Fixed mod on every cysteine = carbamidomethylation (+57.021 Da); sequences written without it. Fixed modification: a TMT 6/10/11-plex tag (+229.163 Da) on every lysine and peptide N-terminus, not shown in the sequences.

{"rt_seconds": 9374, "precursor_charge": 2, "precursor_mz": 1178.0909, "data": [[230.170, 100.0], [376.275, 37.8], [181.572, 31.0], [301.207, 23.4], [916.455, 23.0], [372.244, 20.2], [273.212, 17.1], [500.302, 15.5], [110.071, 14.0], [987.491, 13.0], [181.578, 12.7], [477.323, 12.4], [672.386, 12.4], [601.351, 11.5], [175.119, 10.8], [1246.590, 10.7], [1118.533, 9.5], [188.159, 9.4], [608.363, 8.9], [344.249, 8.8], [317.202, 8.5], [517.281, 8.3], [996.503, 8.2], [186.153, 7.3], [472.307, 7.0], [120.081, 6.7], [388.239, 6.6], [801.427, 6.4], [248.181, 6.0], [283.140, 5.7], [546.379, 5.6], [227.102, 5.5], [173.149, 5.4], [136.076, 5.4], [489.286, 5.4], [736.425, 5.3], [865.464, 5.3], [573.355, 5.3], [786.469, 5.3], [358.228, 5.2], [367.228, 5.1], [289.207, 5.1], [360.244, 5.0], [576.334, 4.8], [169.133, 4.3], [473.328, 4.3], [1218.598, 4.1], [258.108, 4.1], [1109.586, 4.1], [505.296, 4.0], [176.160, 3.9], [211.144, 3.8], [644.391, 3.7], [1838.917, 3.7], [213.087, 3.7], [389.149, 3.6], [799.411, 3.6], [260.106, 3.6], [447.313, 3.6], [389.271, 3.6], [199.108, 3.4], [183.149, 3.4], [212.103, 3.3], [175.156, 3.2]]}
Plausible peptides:
1) AAQTAEDAMQIMEQMTK (confident, 99%)
Molecular formula: C92[13C]8H169N23[15N]2O33S3
Calculated mass: 2354.1686 Da
Error: -0.6 ppm
Bonds covered: 16 of 16
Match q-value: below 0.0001
Protein match: CAP-Gly domain-containing linker protein 1 (Clip1, Q922J3)
Position in protein: 1037-1053
Protein's organism: Mus musculus
Order not fixed by the main ion series: none
Annotation: whole tag 230.170 | y1 376.275 | b1 301.207 | b7 916.455 | b2 372.244 | a1 273.212 | b3 500.302 | b8 987.491 | y2 477.323 | b5 672.386 | b4 601.351 | b10 1246.590 | b9 1118.533 | y3 608.363 | a2 344.249 | y6 996.503 | a3 472.307 | b6 801.427 | y4 736.425 | y5 865.464 | a4 573.355 | a10 1218.598 | int(EQ) 258.108 | y7 1109.586 | a5 644.391 | int(MEQ) 389.149 | int(MQ) 260.106

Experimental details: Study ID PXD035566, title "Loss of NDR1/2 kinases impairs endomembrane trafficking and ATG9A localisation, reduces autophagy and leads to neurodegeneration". Organism(s): Mus musculus. For digestion, trypsin was used. The mass spectrometer used was Orbitrap Eclipse, with HCD as the fragmentation method.